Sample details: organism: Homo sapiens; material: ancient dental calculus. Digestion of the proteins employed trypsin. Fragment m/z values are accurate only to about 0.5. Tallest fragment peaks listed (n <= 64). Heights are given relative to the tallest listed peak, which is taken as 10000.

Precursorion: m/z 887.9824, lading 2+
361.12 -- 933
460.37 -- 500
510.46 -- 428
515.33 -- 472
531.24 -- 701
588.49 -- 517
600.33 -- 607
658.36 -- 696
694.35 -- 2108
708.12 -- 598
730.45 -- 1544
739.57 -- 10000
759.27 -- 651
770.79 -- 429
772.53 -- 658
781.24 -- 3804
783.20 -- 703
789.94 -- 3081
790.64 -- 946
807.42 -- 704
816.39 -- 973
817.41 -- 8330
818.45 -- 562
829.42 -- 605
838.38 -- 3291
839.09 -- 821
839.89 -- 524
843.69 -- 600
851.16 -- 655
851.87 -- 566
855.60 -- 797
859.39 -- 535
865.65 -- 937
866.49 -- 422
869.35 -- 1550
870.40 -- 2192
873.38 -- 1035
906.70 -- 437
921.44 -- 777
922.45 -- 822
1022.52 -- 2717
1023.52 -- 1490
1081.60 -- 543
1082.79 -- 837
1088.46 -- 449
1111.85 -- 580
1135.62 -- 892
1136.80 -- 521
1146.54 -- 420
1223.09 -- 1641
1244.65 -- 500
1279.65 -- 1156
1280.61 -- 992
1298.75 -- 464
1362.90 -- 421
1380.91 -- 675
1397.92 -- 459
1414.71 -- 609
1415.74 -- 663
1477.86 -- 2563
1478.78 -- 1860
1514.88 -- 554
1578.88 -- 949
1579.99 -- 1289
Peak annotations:
  361.12 y3 +VDK
  460.37 y4 +V
  531.24 y5 +A
  694.35 y6 +Y
  807.42 y7 +L
  921.44 y8 +N
  1022.52 y9 +T
  1135.62 y10 +I
  1279.65 y12 +GS
  1477.86 y14 +PT
  739.57 y14++
  1578.88 y15 +T
  789.94 y15++
  838.38 y16++ +P
  1081.60 b11
  1244.65 b12 +Y
  1414.71 b14 +AV
  730.45 y14-H2O++
  829.42 y16-H2O++
  1298.75 b13-NH3
  1023.52 y9 iso1
  1136.80 y10 iso1
  1280.61 y12 iso1
  1415.74 b14 iso1
  1478.78 y14 iso1
Candidate sequences:
1. VPTPTGSITNLYAVVDK, 50%
2. VPTPTGSLTNLYAVVDK, 50%
These differ only by I and L, which have the same mass.
Precursor neutral mass: 1773.950 Da